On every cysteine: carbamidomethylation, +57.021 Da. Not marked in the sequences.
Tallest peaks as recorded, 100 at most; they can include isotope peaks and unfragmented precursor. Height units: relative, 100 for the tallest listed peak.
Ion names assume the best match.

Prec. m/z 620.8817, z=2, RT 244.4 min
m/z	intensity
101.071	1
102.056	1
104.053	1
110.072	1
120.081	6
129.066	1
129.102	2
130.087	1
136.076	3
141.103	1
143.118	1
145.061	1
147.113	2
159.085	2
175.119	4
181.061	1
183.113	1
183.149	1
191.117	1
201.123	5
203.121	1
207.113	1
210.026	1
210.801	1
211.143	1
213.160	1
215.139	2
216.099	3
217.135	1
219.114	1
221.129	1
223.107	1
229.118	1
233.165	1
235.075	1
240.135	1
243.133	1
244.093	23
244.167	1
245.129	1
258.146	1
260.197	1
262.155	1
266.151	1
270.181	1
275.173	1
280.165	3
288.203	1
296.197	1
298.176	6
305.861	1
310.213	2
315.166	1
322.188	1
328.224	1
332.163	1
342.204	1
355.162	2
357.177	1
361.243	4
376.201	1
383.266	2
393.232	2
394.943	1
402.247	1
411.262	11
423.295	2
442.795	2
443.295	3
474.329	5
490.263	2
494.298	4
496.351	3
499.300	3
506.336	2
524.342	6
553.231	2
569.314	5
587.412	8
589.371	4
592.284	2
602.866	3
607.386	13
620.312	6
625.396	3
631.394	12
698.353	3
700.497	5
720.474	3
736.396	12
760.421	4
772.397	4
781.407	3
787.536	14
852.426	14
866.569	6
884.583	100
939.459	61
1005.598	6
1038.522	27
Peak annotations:
884.583  y8
244.093  b3
787.536  y7
411.262  internal LPSI
587.412  y5
298.176  internal LPS
524.342  internal PSILL
866.569  y8-H2O
474.329  y4
700.497  y6
361.243  y3
625.396  internal PSILLT
280.165  internal LPS-H2O
216.099  a3
129.102  y1-H2O
442.795  y8++
147.113  y1
310.213  internal LLT-H2O
260.197  y2
145.061  a2
130.087  y1-NH3
357.177  b4
328.224  internal LLT
Candidates, best first: {"DGALPSILLTLK": "99%"}
Modified residues: none | Theoretical neutral mass: 1239.7438 Da | From protein: HEAT repeat-containing protein 1 (BN1205_095120, B6KAG9) | Protein positions: 2799-2810 | Taxon: Toxoplasma gondii | Precursor neutral mass: 1239.749 Da | Stretches of unproven order: D1-A3

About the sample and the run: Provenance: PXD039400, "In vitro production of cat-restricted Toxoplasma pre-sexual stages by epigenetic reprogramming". The study's record names Homo sapiens and Toxoplasma gondii RH. Recorded for this sample: strain: RH AP2XII-1 mAID / AP2XI-2 mAID; material: infected human foreskin fibroblast cells; genotype: AP2XII-1 and AP2XI-2 conditional double knockdown (auxin-inducible degron); treatment: indole-3-acetic acid (AP2 depletion); time: 48 h; medium: DMEM with 10% fetal bovine serum. Proteins were proteolysed with trypsin. Spectra from Q Exactive HF.